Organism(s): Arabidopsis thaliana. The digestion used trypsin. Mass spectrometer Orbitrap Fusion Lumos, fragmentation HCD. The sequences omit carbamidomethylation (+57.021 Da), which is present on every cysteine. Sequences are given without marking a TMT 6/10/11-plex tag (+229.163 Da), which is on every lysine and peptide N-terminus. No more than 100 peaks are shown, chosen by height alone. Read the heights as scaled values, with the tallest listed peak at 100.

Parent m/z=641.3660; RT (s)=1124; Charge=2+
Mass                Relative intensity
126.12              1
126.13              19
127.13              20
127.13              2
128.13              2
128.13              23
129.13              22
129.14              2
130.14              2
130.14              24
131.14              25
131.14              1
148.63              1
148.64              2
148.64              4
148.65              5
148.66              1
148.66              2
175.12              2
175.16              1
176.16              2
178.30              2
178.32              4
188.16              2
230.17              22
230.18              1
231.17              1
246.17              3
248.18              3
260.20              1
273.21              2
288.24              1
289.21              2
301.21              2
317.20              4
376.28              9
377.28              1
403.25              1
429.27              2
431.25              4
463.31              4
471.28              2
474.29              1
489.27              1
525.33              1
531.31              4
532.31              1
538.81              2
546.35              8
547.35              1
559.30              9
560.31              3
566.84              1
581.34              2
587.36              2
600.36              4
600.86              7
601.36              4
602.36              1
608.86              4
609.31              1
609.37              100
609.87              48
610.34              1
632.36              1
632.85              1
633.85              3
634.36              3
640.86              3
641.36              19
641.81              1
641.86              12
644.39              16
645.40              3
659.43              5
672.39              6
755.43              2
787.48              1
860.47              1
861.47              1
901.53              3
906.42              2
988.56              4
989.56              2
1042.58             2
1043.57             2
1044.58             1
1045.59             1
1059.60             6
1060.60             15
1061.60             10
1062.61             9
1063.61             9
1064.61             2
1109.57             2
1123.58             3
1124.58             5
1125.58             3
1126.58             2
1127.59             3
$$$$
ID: SNQIM[+15.9949]SK, probability 90%
Mods: oxidation on M5
Elemental formula: C48[13C]8H98N12[15N]2O17S
Error: +0.8 ppm
Explained intensity: 67%
Bond coverage: 6 of 6
Observed mass: 1280.717 Da
Ion assignments: 376.28 y1, 463.31 y2, 610.34 y3, 317.20 b1, 431.25 b2, 559.30 b3, 672.39 b4, 546.35 y3-64, 659.43 y4-64, 787.48 y5-64, 901.53 y6-64, 755.43 b5-64, 289.21 a1, 403.25 a2, 531.31 a3, 644.39 a4, 609.37 parent-64^2, 632.36 parent-18^2, 632.85 parent-17^2, 230.17 whole tag, 126.12 reporter ion, 126.13 reporter ion, 127.13 reporter ion, 127.13 reporter ion, 128.13 reporter ion, 128.13 reporter ion, 129.13 reporter ion, 129.14 reporter ion, 130.14 reporter ion, 130.14 reporter ion, 131.14 reporter ion, 131.14 reporter ion, 231.17 whole tag 13C, 377.28 y1 13C, 532.31 a3 13C, 547.35 y3-64 13C, 560.31 b3 13C, 609.87 parent-64^2 13C, 645.40 a4 13C